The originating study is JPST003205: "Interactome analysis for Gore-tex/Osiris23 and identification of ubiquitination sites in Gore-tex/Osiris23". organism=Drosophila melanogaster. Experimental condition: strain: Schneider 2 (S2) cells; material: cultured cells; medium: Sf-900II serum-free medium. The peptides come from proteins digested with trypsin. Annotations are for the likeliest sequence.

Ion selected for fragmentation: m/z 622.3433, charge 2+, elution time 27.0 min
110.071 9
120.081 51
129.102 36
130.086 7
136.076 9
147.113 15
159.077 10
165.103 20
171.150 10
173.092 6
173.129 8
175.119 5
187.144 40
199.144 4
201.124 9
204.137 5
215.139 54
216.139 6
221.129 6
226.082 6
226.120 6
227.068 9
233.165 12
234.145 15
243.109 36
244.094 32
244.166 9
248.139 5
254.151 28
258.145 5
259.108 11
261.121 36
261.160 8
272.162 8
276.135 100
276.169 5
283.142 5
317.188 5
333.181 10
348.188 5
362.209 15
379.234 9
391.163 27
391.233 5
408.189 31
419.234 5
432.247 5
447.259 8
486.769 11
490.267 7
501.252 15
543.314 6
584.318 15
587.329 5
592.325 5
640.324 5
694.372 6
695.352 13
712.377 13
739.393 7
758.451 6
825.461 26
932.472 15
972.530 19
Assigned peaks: immonium F at 120.081, y1-H2O at 129.102, b3-H2O at 254.151, y7 at 825.461, y8 at 972.530, y5 at 584.318, y2 at 234.145, y1 at 147.113, y6 at 712.377, y6-NH3 at 695.352, y8 2+ at 486.769, b2 at 159.077, immonium H at 110.071, a3 at 244.166, y4 at 447.259, b3 at 272.162, y1-NH3 at 130.086, y6-H2O at 694.372, y9 2+ at 543.314, a4 at 391.233, b4 at 419.234
Leading candidate: ASLFLQHNVSK - 99%
Chemical formula: C56H90N16O16
Monoisotopic mass: 1242.6721 Da
Error: -0.0 ppm
Cleavages seen: 8 of 10
Source protein: Isoleucine--tRNA ligase, cytoplasmic (IleRS, Q8MSW0)
Position in protein: 1125-1135
Organism: Drosophila melanogaster
Measured neutral mass: 1242.672 Da
Order not fixed by the main ion series: A1-S2, N8-V9